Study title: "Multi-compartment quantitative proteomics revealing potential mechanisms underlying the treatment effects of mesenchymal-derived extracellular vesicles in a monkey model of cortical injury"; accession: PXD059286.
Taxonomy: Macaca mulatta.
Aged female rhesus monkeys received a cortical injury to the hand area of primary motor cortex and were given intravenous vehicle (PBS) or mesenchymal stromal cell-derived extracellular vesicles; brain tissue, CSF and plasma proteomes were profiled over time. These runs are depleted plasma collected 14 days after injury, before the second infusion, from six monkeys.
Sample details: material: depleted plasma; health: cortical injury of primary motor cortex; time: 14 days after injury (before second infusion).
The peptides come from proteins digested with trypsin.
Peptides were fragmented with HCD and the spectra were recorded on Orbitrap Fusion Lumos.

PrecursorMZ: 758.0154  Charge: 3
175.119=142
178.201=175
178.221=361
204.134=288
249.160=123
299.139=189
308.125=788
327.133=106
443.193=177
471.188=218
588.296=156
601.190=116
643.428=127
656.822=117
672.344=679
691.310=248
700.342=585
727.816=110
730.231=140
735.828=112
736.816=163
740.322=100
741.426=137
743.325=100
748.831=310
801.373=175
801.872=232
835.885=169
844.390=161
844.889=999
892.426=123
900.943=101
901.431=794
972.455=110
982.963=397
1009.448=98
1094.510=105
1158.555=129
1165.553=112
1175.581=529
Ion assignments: {"204.13": "y2 +GK", "1175.58": "y10", "588.30": "y10++", "656.82": "y11++ +H", "700.34": "y12++ +S", "801.37": "y14++ +SN(deam)", "844.89": "y15++ +S", "901.43": "y16++ +L", "982.96": "y17++ +Y", "308.13": "b3 +SGY", "471.19": "b4 +Y", "1158.56": "y10-NH3", "835.89": "y15-H2O++", "892.43": "y16-H2O++", "740.32": "b7-H2O", "443.19": "a4", "299.14": "int YY-CO", "327.13": "int YY", "801.87": "y14++ M+1"}
Call: SGYYLSSN(deam)SHPLRTTC(cam)QDGK
Confidence in the match: very likely
Chemical formula: C95H146N28O35S
Mass error: +0.8 ppm
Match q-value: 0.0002
Order not fixed by the main ion series: S1-Y3, S7-N8, P11-D18, G19-K20